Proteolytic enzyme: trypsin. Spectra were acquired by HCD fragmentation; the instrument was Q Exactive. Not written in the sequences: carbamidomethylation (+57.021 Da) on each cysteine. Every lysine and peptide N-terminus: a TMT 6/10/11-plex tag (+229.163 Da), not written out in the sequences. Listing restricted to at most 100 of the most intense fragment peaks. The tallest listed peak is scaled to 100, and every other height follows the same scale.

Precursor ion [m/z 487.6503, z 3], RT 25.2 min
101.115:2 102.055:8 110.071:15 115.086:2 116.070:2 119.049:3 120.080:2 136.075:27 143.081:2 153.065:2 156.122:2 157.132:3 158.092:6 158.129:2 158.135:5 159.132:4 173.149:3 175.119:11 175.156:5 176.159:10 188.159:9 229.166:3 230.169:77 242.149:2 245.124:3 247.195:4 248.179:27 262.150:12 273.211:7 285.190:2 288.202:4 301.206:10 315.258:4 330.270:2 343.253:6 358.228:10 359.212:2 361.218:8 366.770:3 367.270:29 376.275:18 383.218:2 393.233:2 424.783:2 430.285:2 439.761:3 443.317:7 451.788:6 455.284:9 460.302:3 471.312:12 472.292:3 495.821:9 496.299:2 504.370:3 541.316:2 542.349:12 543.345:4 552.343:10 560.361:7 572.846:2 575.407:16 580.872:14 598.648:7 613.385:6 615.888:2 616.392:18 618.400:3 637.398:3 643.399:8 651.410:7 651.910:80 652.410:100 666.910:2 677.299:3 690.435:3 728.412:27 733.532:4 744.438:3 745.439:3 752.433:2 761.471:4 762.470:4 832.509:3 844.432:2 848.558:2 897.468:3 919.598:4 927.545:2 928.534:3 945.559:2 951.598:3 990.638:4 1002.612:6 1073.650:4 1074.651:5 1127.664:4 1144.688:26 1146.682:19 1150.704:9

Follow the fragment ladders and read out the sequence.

Precursor: m/z 487.6503; charge: 3+; neutral mass: 1459.929 Da.

y ladder (C-terminus first), start = water + proton (19.018):
y1 376.275: +357.257 = K(+229.16)
y2 733.532: +357.257 = K(+229.16)
y3 848.558: +115.026 = D
y4 919.598: +71.040 = A
y5 990.638: +71.040 = A
End of the y ladder to MH+: 470.30 = a gap (could be L/I + Q, after taking off the terminal +229.16, in either order)

b ladder as read from the N-terminus, with a proton (1.007) as the base:
b1 301.206: +300.199 = A with the terminal +229.16
b2 358.228: +57.022 = G
b3 471.312: +113.084 = L/I
b4 542.349: +71.037 = A
b5 613.385: +71.036 = A
b6 728.412: +115.027 = D
From the last b ion to the whole peptide (MH+, less water): 714.51 = maybe K(+229.16) + K(+229.16)

The peptide matched here is AGLAADKK; its mass is calculated as 1459.933 Da. Caveat: nothing in these steps tells L from I.

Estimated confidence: very strong
Peak annotations: 230.169 -> intact tag, 242.149 -> int(GLA), 273.211 -> a1, 301.206 -> b1, 358.228 -> b2, 367.270 -> y2^2+, 376.275 -> y1, 424.783 -> y3^2+, 443.317 -> a3, 451.788 -> y4-17^2+, 460.302 -> y4^2+, 471.312 -> b3, 495.821 -> y5^2+, 542.349 -> b4, 580.872 -> y7^2+, 613.385 -> b5, 728.412 -> b6, 733.532 -> y2, 848.558 -> y3, 919.598 -> y4, 990.638 -> y5